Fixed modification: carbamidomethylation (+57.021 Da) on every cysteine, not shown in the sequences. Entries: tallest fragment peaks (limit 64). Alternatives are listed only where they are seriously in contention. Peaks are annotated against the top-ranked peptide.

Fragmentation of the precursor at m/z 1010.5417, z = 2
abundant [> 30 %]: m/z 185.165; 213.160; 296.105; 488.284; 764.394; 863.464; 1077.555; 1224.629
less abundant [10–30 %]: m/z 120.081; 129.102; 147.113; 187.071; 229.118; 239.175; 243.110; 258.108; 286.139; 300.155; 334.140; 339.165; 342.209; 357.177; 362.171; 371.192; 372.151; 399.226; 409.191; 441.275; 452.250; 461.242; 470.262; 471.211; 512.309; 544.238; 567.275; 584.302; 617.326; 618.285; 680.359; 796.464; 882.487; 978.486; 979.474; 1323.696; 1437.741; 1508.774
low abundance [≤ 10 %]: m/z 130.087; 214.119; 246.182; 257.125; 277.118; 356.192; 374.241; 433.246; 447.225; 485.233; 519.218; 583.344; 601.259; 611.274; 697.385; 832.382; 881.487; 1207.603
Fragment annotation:
y1 +K: 147.113
y2 +V: 246.182
y3 +Q: 374.241
y4 +N: 488.284
y5 +E: 617.326
y6 +F: 764.394
y7 +V: 863.464
y8 +D: 978.486
y9 +V: 1077.555
y10 +F: 1224.629
y11 +V: 1323.696
y12 +N: 1437.741
y13 +A: 1508.774
b2 +VI: 213.160
b4 +ID: 441.275
b5 +A: 512.309
b6 +A: 583.344
b7 +N: 697.385
b8 +V: 796.464
y1-H2O: 129.102
y1-NH3: 130.087
y10-NH3: 1207.603
b7-NH3: 680.359
a2: 185.165
internal DA: 187.071
internal NV: 214.119
internal ID: 229.118
internal NQ: 243.110
internal AAN: 257.125
internal DAA: 258.108
internal FE: 277.118
internal IDA: 300.155
internal AANV: 356.192
internal FVD: 362.171
internal IDAA: 371.192
internal ENQ: 372.151
internal VFVD: 461.242
internal FENQ: 519.218
imm. F: 120.081
Potential peptides:
#1 VIIDAANVFVDVFENQVK 99%
Theoretical neutral mass: 2019.0677 Da | Intensity explained: 67% | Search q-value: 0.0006 | Protein's organism: Spodoptera frugiperda | Measured neutral mass: 2019.069 Da | Order not shown by the fragments: V1-I2, I3-D4

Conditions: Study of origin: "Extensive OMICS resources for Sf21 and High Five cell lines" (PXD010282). Species in the dataset: Spodoptera frugiperda and Trichoplusia ni. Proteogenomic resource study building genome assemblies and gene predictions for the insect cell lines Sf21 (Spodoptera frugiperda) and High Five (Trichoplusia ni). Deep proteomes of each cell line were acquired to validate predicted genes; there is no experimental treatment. Sample conditions: strain: Sf21; material: cells; extract: tryptic peptides, high pH reversed-phase prefractionated; method: MaxQuant Andromeda peak list, HCD FTMS. Protease for the digest: trypsin. Fragment m/z values are singly charged equivalents where a charge could be assigned, and as recorded otherwise.